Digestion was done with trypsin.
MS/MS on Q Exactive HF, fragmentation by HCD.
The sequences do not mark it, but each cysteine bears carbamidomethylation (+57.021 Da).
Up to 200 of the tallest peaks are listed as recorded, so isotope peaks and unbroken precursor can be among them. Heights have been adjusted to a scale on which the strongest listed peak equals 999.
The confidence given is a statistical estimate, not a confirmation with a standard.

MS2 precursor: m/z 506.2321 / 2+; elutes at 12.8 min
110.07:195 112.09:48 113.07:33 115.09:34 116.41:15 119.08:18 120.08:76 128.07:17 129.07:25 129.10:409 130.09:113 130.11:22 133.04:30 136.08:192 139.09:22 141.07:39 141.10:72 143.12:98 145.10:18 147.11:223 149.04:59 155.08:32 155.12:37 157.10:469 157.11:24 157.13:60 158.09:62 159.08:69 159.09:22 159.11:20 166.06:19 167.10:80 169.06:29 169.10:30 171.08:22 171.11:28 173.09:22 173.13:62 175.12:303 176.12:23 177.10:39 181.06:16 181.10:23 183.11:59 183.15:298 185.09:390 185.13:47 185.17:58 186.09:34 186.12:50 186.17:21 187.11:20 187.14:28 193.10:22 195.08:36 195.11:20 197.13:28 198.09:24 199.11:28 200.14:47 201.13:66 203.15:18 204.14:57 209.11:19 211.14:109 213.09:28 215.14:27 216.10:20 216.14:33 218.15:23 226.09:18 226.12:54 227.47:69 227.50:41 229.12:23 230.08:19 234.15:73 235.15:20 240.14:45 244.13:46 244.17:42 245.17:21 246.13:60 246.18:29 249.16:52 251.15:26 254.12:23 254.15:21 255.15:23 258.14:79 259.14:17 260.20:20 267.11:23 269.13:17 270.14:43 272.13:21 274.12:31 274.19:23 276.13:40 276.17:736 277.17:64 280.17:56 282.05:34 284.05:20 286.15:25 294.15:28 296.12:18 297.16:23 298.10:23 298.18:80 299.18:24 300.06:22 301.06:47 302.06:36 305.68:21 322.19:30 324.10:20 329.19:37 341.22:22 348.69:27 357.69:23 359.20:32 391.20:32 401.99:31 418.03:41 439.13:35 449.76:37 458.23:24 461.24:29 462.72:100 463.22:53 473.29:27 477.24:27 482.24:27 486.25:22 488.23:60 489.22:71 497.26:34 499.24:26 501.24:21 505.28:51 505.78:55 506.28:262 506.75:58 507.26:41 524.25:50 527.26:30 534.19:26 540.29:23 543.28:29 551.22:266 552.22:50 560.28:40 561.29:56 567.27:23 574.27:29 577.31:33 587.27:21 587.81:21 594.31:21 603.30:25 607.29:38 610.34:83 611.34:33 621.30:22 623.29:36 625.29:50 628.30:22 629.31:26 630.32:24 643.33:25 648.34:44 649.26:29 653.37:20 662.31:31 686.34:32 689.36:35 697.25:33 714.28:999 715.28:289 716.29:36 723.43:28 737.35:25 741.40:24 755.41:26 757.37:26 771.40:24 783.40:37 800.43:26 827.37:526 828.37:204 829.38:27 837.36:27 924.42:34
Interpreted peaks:
175.12  y1
276.17  y2
391.20  y3
551.22  y4
714.28  y5
827.37  y6
924.42  y7
462.72  y7++
185.09  b2
298.18  b3
461.24  b4
158.09  y1-NH3
259.14  y2-NH3
534.19  y4-NH3
267.11  y4-H2O++
697.25  y5-NH3
280.17  b3-H2O
157.10  a2
183.15  PI-CO internal
211.14  PI internal
324.10  YC internal
112.09  imm(R-NH3)
133.04  imm(C(cam))
136.08  imm(Y)
176.12  y1 isotope
277.17  y2 isotope
463.22  y7++ isotope
552.22  y4 isotope
715.28  y5 isotope
716.29  y5 2nd isotope
828.37  y6 isotope
829.38  y6 2nd isotope
Best candidate: SPIYCDTR (99%)
PTMs: only the fixed ones
Calculated mass: 1010.4491 Da
Bond coverage: 7 of 7
Observed mass: 1010.450 Da